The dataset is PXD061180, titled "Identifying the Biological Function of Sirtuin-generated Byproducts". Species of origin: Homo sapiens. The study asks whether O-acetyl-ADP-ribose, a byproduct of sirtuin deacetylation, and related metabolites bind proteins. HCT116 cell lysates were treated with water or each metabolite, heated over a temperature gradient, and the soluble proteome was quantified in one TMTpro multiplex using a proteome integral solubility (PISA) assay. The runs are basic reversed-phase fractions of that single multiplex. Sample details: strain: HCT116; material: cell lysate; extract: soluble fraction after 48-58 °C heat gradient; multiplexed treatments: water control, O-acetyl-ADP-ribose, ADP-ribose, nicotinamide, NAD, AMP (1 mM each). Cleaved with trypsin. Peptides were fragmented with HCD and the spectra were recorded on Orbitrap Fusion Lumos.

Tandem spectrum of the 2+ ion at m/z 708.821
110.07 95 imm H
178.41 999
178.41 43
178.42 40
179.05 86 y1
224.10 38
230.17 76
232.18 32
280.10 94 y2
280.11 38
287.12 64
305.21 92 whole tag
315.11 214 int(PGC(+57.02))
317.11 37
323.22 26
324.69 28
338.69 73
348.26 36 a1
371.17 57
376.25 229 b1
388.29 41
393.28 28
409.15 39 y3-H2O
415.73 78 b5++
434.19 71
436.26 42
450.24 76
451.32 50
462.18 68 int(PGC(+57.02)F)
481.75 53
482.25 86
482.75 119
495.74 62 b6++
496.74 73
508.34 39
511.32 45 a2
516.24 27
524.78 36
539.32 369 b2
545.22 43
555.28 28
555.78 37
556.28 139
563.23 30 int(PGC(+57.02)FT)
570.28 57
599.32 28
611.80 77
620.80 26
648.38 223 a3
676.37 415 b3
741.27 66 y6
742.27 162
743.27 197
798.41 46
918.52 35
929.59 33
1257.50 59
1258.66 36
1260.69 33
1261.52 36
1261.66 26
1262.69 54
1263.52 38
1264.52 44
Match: (+304.21)-AYHPGC(+57.02)FTC(+57.02)
Reliability: very strong, 99%
Explained intensity: 39% | Cleavages seen: 7 of 8 | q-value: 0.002 | Measured neutral mass: 1415.627 Da | Cleavage: one end was not made by the enzyme | Residues the ladder does not order: P4-G5